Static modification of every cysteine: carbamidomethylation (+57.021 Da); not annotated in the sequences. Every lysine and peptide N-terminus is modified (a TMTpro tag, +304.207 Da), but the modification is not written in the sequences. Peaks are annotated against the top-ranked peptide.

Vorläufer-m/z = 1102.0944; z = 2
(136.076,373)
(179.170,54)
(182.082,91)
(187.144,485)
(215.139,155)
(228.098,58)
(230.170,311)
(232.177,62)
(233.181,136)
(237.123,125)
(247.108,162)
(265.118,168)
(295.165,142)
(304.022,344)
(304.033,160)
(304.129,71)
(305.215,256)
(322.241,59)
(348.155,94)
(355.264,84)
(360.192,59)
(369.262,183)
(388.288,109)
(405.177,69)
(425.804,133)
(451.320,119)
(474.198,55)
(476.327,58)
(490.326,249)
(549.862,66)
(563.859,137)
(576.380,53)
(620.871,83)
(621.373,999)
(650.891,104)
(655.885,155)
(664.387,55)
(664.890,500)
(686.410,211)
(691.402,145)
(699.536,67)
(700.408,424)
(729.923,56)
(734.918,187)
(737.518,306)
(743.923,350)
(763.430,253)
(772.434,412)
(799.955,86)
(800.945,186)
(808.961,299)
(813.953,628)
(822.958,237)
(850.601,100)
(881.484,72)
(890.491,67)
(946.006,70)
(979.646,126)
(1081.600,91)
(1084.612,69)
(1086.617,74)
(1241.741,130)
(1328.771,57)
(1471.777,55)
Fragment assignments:
182.082 → y1 +Y
295.165 → y2 +L
737.518 → b1 +K
850.601 → b2 +I
979.646 → b3 +E
1241.741 → b5 +FD
1328.771 → b6 +S
700.408 → b7 2+ +A
743.923 → b8 2+ +S
772.434 → b9 2+ +G
822.958 → b10 2+ +T
691.402 → b7-H2O 2+
734.918 → b8-H2O 2+
763.430 → b9-H2O 2+
813.953 → b10-H2O 2+
946.006 → b12-H2O 2+
136.076 → Imm-Y
305.215 → intact tag
Assignment: KIEFDSASGTYTLY - 99%
PTMs: only the fixed ones | Elemental formula: C89[13C]14H157N17[15N]4O31 | Calculated monoisotopic mass: 2202.1705 Da | Explained intensity: 38% | Bond coverage: 11 of 13 | Precursor neutral mass: 2202.174 Da | Specificity: one end was not made by the enzyme

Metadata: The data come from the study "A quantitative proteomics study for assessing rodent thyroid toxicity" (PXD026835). The sample is from Rattus norvegicus. Proteolysis was carried out with trypsin. Spectra were recorded on Q Exactive HF using HCD fragmentation.